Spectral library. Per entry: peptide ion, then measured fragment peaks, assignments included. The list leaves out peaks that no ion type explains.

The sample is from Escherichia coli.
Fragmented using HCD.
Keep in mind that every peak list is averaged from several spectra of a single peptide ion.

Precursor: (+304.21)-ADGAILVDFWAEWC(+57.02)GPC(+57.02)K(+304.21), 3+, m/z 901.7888
101.072 7 int GA-CO
102.056 6 E immonium
127.088 4 int GP-CO
129.067 4 int GA
133.044 11 C(cam) immonium
155.083 4 int GP
159.093 100 W immonium
201.089 4 int AE
258.127 4 int WA
305.212 11 tag ion
315.113 3 int C(+57.02)GP
328.190 7 int LVD
354.706 9 y3(2+)
376.250 17 b1
387.169 4 int WAE
451.319 26 y1
463.232 4 y5(2+)
491.279 16 b2
548.303 3 b3
611.351 6 y2
704.425 3 a5
708.405 16 y3
732.423 36 b5
765.427 32 y4
845.508 24 b6
925.459 15 y5
944.577 12 b7
1059.606 32 b8
1111.537 7 y6
1206.675 18 b9
1240.580 3 y7
1311.615 3 y8
1592.835 4 b12
Probability: 0.99

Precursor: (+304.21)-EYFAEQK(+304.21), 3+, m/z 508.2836
101.072 26 Q immonium
102.056 35 E immonium
136.077 80 Y immonium
305.211 33 tag ion
406.261 11 a1
434.255 100 b1
451.319 58 y1
561.369 7 y2-H2O
562.354 21 y2-NH3
569.328 17 a2
579.380 17 y2
597.320 69 b2
690.414 7 y3-H2O
708.420 6 y3
716.395 14 a3
744.390 34 b3
815.425 13 b4
Probability: 0.99

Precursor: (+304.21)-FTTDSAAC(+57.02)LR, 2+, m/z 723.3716
133.044 24 C(cam) immonium
158.093 21 y1-NH3
175.120 98 y1
271.178 14 y2-NH3
288.204 11 y2
305.210 37 tag ion
424.285 20 a1
431.211 16 y3-NH3
519.276 7 y4
677.343 100 y6
769.407 15 b4
792.367 14 y7
893.417 20 y8
927.478 11 b6
994.466 56 y9
998.516 8 b7
Probability: 0.99

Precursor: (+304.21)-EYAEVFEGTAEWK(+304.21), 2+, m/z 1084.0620
102.056 2 E immonium
136.077 7 Y immonium
159.093 20 W immonium
201.089 5 int AE
277.120 3 int FE
305.211 22 tag ion
406.260 12 a1
434.256 100 b1
451.319 52 y1
569.327 16 a2
597.322 37 b2
637.400 30 y2
640.361 6 a3
668.359 32 b3
766.445 7 y3
769.406 11 a4
797.402 67 b4
837.477 9 y4
868.478 8 a5
896.472 47 b5
938.531 4 y5
995.548 12 y6
1015.551 4 a6
1043.540 20 b6
1075.559 3 prec-NH3(2+)
1124.588 7 y7
1172.589 19 b7
1173.576 11 b7 M+1
1229.612 6 b8
1271.655 12 y8
1312.628 4 b9-H2O
1330.647 5 b9
1370.718 6 y9
1371.712 8 y9 M+1
1499.749 4 y10
1530.721 9 b11
1570.791 5 y11
1733.854 4 y12
Probability: 0.99